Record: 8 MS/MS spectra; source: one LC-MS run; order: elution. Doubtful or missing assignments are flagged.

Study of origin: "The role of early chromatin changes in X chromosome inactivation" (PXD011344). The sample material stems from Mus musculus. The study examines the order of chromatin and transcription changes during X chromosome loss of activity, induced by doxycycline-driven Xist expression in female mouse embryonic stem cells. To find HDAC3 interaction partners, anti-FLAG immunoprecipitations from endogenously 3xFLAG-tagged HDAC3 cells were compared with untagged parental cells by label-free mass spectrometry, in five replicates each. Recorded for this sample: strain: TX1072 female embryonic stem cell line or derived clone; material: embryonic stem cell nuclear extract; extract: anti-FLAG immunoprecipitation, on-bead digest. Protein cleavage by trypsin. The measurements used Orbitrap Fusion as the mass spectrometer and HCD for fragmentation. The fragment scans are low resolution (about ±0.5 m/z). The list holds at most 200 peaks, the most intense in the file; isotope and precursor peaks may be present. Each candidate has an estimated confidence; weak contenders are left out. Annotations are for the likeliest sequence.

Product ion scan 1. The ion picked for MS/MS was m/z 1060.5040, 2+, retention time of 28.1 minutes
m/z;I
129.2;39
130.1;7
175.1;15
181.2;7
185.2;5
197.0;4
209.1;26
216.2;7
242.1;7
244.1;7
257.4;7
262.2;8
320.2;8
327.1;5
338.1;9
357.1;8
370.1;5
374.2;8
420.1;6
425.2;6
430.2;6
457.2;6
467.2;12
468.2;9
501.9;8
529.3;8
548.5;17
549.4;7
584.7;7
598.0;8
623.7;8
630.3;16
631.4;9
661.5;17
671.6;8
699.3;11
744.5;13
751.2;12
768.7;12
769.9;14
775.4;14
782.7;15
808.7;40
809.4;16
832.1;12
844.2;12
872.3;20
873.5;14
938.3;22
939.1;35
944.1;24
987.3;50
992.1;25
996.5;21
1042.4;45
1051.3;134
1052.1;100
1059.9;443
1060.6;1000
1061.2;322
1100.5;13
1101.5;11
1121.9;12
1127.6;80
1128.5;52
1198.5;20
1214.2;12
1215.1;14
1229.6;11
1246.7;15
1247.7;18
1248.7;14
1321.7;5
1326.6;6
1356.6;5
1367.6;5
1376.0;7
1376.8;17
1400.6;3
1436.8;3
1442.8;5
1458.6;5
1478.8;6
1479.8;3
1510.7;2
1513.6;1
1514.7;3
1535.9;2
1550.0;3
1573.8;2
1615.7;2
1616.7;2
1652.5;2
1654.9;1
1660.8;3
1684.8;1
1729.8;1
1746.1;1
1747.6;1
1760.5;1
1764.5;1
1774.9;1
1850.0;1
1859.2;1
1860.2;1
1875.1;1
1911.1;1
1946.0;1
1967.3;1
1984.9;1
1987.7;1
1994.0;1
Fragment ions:
y3+: 374.2
y5+: 548.5
y6+: 661.5
y11+: 1247.7
b2+: 209.1
b3+: 338.1
b4+: 467.2
b5+: 630.3
b6+: 744.5
b7+: 872.3
b8+: 987.3
b9+: 1100.5
b10+: 1229.6
b12+: 1458.6
y1-H2O+: 129.2
b3-H2O+: 320.2
b11-NH3+: 1326.6
a2+: 181.2
a7+: 844.2
parent-H2O++: 1051.3
y5+ M+1: 549.4
b9+ M+1: 1101.5
y11+ M+1: 1248.7
Candidate: HAEEYNQDLENDLSSKVK via the M+1 peak
Match confidence: very high
Alternative assignments: n/a
Backbone bonds with an ion: 12 of 17
Protein match: Centromere-associated protein E (Cenpe, Q6RT24)
Position in protein: 568-585
Order not fixed by the main ion series: H1-A2, N11-D12, K16-K18

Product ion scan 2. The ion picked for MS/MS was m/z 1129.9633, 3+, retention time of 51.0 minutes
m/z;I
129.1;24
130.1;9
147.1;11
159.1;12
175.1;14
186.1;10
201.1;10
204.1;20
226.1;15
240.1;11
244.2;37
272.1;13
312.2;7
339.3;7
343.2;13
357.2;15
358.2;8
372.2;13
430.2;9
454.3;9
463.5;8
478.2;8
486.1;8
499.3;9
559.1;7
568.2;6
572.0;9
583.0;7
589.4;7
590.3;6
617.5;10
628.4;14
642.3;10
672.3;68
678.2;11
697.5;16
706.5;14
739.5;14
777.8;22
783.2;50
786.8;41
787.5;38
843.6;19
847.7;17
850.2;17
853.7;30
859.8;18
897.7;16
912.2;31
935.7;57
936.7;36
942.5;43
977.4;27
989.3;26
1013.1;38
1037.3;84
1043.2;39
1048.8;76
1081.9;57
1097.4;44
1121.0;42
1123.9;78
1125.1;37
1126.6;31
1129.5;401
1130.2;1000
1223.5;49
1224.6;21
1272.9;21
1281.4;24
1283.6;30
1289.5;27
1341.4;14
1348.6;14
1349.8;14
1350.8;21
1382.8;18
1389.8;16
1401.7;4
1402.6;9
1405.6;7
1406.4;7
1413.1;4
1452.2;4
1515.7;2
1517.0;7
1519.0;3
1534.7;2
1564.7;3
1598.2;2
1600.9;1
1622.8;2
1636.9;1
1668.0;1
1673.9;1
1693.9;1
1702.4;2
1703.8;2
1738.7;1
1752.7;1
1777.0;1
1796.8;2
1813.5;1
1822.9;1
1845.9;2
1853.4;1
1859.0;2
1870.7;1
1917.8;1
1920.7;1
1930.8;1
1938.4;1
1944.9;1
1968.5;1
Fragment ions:
y1+: 147.1
y2+: 244.2
y3+: 357.2
y10++: 583.0
y23++: 1272.9
y24++: 1341.4
b2+: 186.1
b3++: 175.1
b4+: 478.2
b4++: 240.1
b6+: 706.5
b7+: 843.6
b8+: 942.5
b15+: 1673.9
b23++: 1289.5
b23+++: 859.8
b26++: 1452.2
b27++: 1515.7
b28+++: 1048.8
y1-H2O+: 129.1
y2-H2O+: 226.1
y3-H2O+: 339.3
b5-H2O+: 589.4
parent-H2O+++: 1123.9
Candidate: KGYEEVHVPALKPKPFGSEEQLLPVEKLPK via the M+1 peak
Match confidence: high
Alternative assignments: n/a
Backbone bonds with an ion: 13 of 29
Protein match: U5 small nuclear ribonucleoprotein 200 kDa helicase (Snrnp200, Q6P4T2)
Position in protein: 440-469
Order not fixed by the main ion series: K1-G2, E5-V6, P9-P15, F16-E20, Q21-L23, P24-E26

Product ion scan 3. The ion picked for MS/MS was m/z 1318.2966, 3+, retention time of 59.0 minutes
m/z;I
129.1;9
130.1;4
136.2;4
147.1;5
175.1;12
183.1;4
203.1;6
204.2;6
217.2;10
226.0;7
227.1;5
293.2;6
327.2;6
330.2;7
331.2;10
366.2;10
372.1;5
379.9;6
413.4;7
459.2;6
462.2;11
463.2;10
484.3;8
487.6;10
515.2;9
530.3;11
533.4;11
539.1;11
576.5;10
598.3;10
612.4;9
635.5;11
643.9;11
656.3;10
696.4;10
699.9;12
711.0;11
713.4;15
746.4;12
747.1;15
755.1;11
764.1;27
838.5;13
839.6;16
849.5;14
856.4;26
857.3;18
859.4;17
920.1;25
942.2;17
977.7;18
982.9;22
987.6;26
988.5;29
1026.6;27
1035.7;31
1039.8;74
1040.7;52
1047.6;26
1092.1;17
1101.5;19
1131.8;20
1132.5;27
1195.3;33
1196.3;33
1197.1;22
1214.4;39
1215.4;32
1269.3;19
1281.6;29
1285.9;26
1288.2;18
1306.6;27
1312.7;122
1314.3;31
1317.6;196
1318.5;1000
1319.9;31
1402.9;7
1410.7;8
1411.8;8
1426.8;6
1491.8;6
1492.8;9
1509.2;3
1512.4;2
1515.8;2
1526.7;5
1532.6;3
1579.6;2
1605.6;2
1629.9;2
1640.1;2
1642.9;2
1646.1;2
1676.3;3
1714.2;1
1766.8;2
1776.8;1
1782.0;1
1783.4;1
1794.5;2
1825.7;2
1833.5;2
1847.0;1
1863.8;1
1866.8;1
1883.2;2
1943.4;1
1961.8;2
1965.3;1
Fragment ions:
y1+: 175.1
y4+: 530.3
y5++: 330.2
y7+: 859.4
y8+: 987.6
y17++: 942.2
y26++: 1410.7
b10+: 1132.5
b11++: 635.5
b13++: 764.1
b16++: 920.1
b19++: 1035.7
y12-NH3+: 1426.8
b18-H2O++: 982.9
b19-H2O++: 1026.6
Candidate: FQDDRVTNGVHQEPNTGSSPGSPTLDIDQSIEQLNR via the M+1 peak
Match confidence: high
Alternative assignments: n/a
Backbone bonds with an ion: 10 of 35
Protein match: Tensin-3 (Tns3, Q5SSZ5)
Position in protein: 669-704
Order not fixed by the main ion series: F1-V10, Q12-E13, P14-T16, G17-S19, P20-D28, S30-I31, Q33-N35

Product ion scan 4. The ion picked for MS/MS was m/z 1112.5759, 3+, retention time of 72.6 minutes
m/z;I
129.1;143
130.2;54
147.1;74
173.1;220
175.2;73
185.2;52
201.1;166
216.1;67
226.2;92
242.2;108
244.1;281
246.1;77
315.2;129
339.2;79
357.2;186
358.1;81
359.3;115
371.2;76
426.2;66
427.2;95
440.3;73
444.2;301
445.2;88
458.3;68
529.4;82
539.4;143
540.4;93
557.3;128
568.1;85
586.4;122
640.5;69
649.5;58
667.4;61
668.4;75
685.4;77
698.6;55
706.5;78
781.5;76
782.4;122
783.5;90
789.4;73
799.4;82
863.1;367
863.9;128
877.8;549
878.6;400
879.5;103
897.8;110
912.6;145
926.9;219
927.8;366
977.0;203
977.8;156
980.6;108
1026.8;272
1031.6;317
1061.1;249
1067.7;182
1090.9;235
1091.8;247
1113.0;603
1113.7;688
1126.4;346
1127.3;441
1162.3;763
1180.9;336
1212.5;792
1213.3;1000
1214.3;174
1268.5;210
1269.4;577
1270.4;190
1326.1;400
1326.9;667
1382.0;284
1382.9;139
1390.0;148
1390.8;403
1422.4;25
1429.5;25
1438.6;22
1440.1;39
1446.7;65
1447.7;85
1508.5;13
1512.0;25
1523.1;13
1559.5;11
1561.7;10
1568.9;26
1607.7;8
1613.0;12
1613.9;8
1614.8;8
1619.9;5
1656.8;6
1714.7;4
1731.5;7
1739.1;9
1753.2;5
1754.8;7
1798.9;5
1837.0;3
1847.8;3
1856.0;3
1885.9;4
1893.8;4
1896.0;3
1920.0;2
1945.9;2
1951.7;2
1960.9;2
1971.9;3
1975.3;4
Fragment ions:
y1+: 147.1
y2+: 246.1
y3+: 359.3
y4+: 458.3
y5+: 586.4
y15+: 1754.8
y15++: 877.8
y16++: 927.8
y17++: 977.0
y18++: 1026.8
y20++: 1126.4
y21++: 1162.3
y22++: 1212.5
y23++: 1269.4
y24++: 1326.1
y25++: 1390.0
y26++: 1446.7
b2+: 201.1
b3+: 315.2
b4+: 444.2
b5+: 557.3
b6+: 685.4
b7+: 799.4
b8+: 912.6
b26++: 1440.1
y1-H2O+: 129.1
y4-H2O+: 440.3
b4-H2O+: 426.2
b4-NH3+: 427.2
b5-H2O+: 539.4
b6-H2O+: 667.4
b6-NH3+: 668.4
b7-H2O+: 781.5
b10-NH3+: 1067.7
a2+: 173.1
a5+: 529.4
b7-NH3+ or b15-H2O++: 782.4
b20++ or y19++: 1090.9
b4+ M+1: 445.2
Candidate: TVNELQNLTAAEVVVPRDQ[Deamidated]TPDENDQVIVK
Match confidence: low
Alternative assignments: TVNELQNLTAAEVVVPRDQTPDEN[Deamidated]DQVIVK (very low)
Protein match: Insulin-like growth factor 2 mRNA-binding protein 1 (Igf2bp1, O88477)
Position in protein: 509-538

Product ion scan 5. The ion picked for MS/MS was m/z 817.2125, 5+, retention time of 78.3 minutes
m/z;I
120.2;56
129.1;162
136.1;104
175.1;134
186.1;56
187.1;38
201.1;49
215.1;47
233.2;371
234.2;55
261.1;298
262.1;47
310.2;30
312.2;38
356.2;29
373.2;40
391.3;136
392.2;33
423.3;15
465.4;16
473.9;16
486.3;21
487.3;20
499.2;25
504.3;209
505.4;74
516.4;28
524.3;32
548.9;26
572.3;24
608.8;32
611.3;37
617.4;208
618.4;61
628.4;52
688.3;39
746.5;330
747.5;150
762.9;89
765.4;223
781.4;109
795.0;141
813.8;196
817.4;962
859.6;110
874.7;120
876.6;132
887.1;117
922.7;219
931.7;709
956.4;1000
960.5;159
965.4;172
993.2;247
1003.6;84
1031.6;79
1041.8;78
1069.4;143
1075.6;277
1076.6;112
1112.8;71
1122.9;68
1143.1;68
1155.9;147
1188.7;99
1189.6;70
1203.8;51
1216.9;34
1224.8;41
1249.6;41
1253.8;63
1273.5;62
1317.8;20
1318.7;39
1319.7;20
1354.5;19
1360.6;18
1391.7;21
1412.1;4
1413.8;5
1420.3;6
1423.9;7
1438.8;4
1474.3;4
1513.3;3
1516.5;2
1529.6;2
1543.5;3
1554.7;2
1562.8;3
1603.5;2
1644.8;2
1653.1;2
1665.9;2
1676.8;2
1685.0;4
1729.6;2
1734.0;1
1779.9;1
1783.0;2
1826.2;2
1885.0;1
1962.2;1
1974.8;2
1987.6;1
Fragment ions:
y1+: 175.1
y2+: 312.2
y12+: 1318.7
b2+: 186.1
b15++: 746.5
b18++: 931.7
y3-H2O+: 391.3
b11-NH3+: 1031.6
b18-H2O++: 922.7
Candidate: QGPSPVSPNALDRTAAWLLTM[Oxidation]NAQLLEDEGLGPDPPHR via the M+2 peak
Match confidence: moderate
Alternative assignments: n/a

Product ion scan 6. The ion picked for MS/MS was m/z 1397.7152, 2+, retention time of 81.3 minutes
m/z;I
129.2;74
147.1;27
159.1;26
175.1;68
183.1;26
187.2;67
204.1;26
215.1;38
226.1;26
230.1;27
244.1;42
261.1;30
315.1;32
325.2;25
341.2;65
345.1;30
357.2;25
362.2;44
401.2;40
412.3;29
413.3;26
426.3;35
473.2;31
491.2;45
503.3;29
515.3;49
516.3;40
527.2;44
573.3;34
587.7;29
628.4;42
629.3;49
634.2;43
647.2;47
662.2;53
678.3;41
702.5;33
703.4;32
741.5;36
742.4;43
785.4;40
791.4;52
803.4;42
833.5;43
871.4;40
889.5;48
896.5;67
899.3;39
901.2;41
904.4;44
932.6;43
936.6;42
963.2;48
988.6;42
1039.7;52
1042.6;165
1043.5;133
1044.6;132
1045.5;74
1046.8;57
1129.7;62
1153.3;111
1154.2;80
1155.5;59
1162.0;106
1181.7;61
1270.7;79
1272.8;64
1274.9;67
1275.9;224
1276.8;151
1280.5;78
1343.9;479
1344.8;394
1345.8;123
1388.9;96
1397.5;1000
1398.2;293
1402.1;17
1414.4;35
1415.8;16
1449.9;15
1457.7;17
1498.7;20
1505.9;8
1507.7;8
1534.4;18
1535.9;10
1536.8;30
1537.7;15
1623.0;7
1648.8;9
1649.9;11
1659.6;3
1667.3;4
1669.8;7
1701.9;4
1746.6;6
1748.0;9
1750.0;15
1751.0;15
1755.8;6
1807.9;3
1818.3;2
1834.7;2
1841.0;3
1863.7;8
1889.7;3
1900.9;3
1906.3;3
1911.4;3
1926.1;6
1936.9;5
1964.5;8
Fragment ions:
y1+: 175.1
y3+: 401.2
y4+: 515.3
y5+: 678.3
y6+: 791.4
y13+: 1535.9
y15+: 1750.0
y18++: 1046.8
y20++: 1162.0
b3+: 357.2
b5+: 573.3
b6+: 702.5
b7+: 803.4
y8-NH3+: 988.6
b7-H2O+: 785.4
b13-NH3+: 1415.8
y15+ M+1: 1751.0
Candidate: VEQDTETKITISSLQDLTLYNPER via the M+1 peak
Match confidence: high
Alternative assignments: VEQDTETKITISSLQ[Deamidated]DLTLYNPER (very low)
Backbone bonds with an ion: 12 of 23
Protein match: Insulin-like growth factor 2 mRNA-binding protein 1 (Igf2bp1, O88477)
Position in protein: 302-325
Order not fixed by the main ion series: V1-Q3, K8-I9, T10-I11, S12-T18, P22-E23

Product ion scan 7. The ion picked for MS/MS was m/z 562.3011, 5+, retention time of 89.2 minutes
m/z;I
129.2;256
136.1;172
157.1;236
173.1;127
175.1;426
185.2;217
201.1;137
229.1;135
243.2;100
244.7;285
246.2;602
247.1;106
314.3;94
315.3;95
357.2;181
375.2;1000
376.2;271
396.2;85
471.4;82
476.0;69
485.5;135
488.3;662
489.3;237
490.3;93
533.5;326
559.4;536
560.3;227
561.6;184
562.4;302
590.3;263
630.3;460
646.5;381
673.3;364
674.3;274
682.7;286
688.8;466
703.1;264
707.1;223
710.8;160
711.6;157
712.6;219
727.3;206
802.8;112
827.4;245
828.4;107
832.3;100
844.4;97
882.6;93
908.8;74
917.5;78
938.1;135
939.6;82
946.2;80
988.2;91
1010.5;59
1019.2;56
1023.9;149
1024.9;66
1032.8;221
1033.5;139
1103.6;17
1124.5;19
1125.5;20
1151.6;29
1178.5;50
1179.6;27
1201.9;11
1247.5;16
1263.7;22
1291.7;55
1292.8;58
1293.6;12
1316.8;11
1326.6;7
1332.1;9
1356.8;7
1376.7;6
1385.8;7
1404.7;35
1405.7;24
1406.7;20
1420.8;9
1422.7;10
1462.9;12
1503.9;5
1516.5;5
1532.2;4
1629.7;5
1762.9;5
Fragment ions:
y1+: 175.1
y2+: 246.2
y3+: 375.2
y4+: 488.3
y4++: 244.7
y5+: 559.4
y6+: 630.3
b2+: 229.1
b7+: 827.4
b9++: 533.5
b10+: 1178.5
b11+: 1291.7
b11++: 646.5
b12+: 1404.7
b12++: 703.1
b15+: 1762.9
b18++: 1032.8
b18+++: 688.8
y1-H2O+: 157.1
b17-H2O++: 988.2
a2+: 201.1
a11+: 1263.7
y4+ M+1: 489.3
y5+ M+1: 560.3
b7+ M+1: 828.4
b10+ M+1: 1179.6
b12+ M+1: 1405.7
Candidate: LDFHAQDTHLILKETETALAALEAR via the M+1 peak
Match confidence: very high
Alternative assignments: n/a
Backbone bonds with an ion: 14 of 24
Protein match: Centrosomal protein of 170 kDa protein B (Cep170b, Q80U49)
Position in protein: 897-921
Order not fixed by the main ion series: L1-D2, F3-D7, T8-H9, K13-T15, E16-A18

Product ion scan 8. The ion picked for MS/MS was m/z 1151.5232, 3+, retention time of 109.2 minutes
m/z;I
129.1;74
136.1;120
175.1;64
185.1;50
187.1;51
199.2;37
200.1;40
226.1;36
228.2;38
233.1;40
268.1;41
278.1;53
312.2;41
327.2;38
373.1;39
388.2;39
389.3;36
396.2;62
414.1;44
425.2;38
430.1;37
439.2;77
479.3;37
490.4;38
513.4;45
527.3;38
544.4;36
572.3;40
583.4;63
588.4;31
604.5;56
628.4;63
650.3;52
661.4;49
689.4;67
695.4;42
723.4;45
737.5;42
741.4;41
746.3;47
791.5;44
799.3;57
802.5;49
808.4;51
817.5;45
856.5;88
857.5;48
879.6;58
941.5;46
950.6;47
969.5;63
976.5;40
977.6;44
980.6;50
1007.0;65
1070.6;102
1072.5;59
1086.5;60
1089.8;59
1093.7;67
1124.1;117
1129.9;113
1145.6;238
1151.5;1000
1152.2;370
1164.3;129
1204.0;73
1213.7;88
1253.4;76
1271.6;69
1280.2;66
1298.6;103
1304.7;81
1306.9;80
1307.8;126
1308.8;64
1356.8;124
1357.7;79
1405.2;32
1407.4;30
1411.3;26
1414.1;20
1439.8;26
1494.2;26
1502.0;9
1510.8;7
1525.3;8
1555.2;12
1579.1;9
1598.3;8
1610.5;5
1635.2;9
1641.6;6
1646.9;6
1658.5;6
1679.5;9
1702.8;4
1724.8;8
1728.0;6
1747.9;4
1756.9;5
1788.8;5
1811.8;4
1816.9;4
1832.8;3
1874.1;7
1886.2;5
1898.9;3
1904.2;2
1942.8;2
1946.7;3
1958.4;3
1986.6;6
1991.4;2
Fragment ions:
y1+: 175.1
y2+: 312.2
y3+: 425.2
y5+: 583.4
y7+: 799.3
y8+: 856.5
y9+: 969.5
y10+: 1070.6
y16+: 1724.8
y22++: 1164.3
y23++: 1213.7
y25++: 1307.8
y26++: 1356.8
b3+: 414.1
b4+: 527.3
y4-NH3+: 479.3
b2-H2O+: 233.1
b3-H2O+: 396.2
b6-NH3+: 723.4
y12-H2O+ or y25-H2O++: 1298.6
parent-H2O+++: 1145.6
imm. Y: 136.1
y8+ M+1: 857.5
Candidate: YSYLNVVGMVGSIDN[Deamidated]DFCGTDMTIGTDSALHR
Match confidence: moderate
Alternative assignments: YSYLN[Deamidated]VVGMVGSIDNDFCGTDMTIGTDSALHR (very low)